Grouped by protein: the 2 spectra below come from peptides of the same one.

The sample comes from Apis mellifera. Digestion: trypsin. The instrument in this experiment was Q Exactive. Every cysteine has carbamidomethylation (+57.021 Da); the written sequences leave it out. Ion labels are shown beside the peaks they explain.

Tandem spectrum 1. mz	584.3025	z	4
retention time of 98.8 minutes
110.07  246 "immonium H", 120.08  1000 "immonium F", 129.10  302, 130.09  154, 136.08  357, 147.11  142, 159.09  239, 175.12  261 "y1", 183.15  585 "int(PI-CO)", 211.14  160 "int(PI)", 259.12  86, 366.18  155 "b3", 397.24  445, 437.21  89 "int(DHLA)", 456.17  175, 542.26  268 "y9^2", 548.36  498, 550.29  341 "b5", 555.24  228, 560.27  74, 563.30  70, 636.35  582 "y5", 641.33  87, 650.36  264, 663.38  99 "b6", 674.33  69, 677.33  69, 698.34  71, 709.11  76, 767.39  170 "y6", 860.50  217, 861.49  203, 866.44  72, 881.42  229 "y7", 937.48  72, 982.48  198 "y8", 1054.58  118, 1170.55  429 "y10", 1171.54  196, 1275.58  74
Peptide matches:
#1 IDHLAIFGSPISTTNMGEFKR (0.99)

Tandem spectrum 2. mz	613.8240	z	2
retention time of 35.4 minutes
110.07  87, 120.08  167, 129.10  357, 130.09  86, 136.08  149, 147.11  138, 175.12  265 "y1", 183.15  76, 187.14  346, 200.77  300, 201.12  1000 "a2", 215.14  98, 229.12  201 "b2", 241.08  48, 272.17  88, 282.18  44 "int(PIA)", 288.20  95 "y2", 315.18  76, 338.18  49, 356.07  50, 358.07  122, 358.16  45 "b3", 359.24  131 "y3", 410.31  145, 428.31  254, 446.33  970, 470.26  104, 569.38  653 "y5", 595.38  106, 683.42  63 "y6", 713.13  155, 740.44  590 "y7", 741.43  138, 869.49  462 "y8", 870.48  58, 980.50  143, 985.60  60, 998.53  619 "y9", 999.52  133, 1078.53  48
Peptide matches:
#1 DIEEGNPIALR (0.99)

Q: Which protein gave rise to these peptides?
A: Thioredoxin-like protein 1 (LOC550734, A0A7M7TFK6).

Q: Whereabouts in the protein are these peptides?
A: DIEEGNPIALR (222-232), IDHLAIFGSPISTTNMGEFKR (258-278).

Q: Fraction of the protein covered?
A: Coverage by residue: 32 of 287 (11%).